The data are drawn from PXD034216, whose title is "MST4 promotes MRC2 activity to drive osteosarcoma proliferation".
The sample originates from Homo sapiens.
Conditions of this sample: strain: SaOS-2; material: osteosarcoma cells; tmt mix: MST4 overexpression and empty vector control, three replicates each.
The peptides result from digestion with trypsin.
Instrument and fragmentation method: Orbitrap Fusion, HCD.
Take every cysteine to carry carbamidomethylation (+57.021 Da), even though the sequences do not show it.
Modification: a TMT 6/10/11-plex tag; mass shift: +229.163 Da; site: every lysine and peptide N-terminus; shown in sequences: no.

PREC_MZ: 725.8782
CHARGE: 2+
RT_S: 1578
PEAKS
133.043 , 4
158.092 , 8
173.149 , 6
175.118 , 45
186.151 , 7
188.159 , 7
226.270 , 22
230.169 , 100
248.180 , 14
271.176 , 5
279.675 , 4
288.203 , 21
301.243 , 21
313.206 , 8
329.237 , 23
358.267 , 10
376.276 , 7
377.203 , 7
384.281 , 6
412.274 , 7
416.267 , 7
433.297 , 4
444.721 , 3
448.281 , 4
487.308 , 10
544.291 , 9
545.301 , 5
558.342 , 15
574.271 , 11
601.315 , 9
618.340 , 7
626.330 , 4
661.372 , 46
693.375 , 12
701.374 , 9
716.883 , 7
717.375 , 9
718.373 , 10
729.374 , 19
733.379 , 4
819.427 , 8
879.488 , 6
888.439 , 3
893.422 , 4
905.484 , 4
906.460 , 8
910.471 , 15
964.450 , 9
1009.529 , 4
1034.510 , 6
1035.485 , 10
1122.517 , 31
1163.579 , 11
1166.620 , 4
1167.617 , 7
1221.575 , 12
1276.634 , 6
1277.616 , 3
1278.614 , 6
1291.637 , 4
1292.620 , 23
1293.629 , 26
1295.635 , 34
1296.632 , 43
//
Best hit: VSAACTSQELR
Confidence: 0.99
Mods: only the fixed ones
Monoisotopic mass: 1449.7449 Da
Cleavages seen: 10 of 10
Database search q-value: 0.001
Source protein: RNA-binding protein 14 (RBM14, Q96PK6)
Residues: 86-96
Species: Homo sapiens
Measured neutral mass: 1449.742 Da
Order not shown by the fragments: none
Peak labels:
175.118,y1+
288.203,y2+
545.301,y4+
733.379,y6+
893.422,y7+
964.450,y8+
1035.485,y9+
1122.517,y10+
329.237,b1+
416.267,b2+
487.308,b3+
558.342,b4+
718.373,b5+
819.427,b6+
906.460,b7+
1034.510,b8+
1276.634,b10+
158.092,y1-NH3+
271.176,y2-NH3+
888.439,b7-H2O+
301.243,a1+
716.883,precursor-H2O++
717.375,precursor-NH3++
133.043,immonium C(cam)
230.169,intact tag